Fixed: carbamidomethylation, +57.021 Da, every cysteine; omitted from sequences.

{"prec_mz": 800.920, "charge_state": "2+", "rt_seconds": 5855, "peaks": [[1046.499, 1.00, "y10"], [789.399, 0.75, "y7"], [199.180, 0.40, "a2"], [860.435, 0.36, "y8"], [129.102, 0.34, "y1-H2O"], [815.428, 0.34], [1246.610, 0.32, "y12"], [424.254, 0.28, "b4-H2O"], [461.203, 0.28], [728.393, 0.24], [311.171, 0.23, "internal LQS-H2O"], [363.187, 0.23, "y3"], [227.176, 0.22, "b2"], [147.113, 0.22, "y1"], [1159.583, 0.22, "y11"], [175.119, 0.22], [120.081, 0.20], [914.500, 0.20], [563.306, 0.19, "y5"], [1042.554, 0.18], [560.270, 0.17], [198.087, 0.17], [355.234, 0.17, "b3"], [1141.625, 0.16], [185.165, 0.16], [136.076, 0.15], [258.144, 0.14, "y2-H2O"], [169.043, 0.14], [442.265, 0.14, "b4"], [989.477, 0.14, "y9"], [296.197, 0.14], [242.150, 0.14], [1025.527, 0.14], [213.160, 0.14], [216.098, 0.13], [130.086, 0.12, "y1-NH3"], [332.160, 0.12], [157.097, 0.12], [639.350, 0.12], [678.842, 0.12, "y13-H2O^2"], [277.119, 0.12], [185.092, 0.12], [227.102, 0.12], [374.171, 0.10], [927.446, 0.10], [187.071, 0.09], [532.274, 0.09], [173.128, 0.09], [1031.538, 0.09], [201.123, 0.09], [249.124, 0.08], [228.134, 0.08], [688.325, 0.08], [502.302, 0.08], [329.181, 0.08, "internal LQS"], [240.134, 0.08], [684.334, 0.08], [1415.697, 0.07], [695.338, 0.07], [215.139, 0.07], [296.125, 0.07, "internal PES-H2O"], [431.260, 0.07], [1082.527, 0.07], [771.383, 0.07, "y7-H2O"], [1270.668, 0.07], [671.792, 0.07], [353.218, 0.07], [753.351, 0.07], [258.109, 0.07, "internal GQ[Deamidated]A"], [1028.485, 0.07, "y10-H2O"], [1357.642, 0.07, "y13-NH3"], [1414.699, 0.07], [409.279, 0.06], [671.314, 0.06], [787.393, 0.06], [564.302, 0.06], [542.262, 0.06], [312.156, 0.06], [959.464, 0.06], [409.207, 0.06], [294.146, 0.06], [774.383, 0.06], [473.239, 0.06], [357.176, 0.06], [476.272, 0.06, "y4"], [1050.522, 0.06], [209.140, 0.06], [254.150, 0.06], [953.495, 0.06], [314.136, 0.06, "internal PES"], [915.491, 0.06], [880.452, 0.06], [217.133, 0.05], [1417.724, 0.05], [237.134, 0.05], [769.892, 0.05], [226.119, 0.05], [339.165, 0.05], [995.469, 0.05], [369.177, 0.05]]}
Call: LLQSIGQ[Deamidated]APESISEK
Conf.: near certain, 99%
Mods: deamidation on Q7 | Theoretical neutral mass: 1599.8356 Da | Share of listed intensity explained: 45% | Bonds covered: 11 of 14 | Protein match: NEDD8-activating enzyme E1 regulatory subunit (NAE1, Q13564) | Taxon: Homo sapiens | Order not fixed by the main ion series: P9-E10, S13-E14
Likely also present: SPFEVQVSPEAGVQK, 2+, precursor 801.41. Ions: 185.092 is b2; 332.160 is b3; 431.260 is y4; 461.203 is b4; 502.302 is y5; 560.270 is b5; 688.325 is b6; 728.393 is y7; 787.393 is b7; 815.428 is y8; 1042.554 is y10; 1141.625 is y11; 1270.668 is y12; 1417.724 is y13

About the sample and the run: The biological material was derived from Homo sapiens. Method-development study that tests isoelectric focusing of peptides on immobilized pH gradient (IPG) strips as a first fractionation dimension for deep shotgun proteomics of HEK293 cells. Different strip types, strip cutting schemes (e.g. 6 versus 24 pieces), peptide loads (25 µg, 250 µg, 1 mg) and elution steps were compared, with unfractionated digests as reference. Conditions of this sample: run type: fraction series; strain: HEK293; material: cells; dose: 250 µg peptide; fraction: 03. Peptides were generated by digestion with trypsin. Fragmented using HCD.